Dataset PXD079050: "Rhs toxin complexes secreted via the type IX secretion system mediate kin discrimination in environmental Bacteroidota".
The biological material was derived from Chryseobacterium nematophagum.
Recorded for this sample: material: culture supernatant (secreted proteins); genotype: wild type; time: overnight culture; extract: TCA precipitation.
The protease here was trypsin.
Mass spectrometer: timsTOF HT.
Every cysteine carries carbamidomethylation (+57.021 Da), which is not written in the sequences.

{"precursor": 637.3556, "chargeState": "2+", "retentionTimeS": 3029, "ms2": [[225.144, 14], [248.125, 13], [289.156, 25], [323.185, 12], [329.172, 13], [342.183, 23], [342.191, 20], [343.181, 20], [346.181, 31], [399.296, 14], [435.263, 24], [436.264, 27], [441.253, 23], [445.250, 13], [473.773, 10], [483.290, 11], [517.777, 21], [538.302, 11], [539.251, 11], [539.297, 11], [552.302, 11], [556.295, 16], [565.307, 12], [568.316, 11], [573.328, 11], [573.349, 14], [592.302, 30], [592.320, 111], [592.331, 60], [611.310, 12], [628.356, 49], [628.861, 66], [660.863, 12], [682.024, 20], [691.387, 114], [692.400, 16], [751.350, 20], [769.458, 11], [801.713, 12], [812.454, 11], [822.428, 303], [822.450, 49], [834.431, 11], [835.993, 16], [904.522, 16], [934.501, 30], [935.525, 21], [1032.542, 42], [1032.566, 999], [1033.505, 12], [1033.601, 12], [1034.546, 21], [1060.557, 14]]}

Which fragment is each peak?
[(346.181, "y3+ +GNR"), (445.250, "y4+ +V"), (592.320, "y5+ +F"), (691.387, "y6+ +V"), (822.428, "y7+ +M"), (1032.566, "y9+ +PI"), (573.328, "y10++ +I"), (435.263, "b4-NH3+"), (628.356, "p-H2O++"), (342.183, "int. PIM"), (441.253, "int. PIMV"), (628.861, "p-H2O++ iso1")]

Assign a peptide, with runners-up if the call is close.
{"QIPIMVFVGNR": 0.99}

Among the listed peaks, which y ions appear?
y3, y4, y5, y6, y7, y9 and y10.

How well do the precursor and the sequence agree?
Against the calculated m/z of 637.3579, the error is -3.6 ppm.

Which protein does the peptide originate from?
Hemin-degrading factor (D1631_12760, A0A3M7TGN5), residues 242 to 252 (not unique: other genes encoding it, 1).

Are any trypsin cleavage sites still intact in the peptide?
No missed cleavages.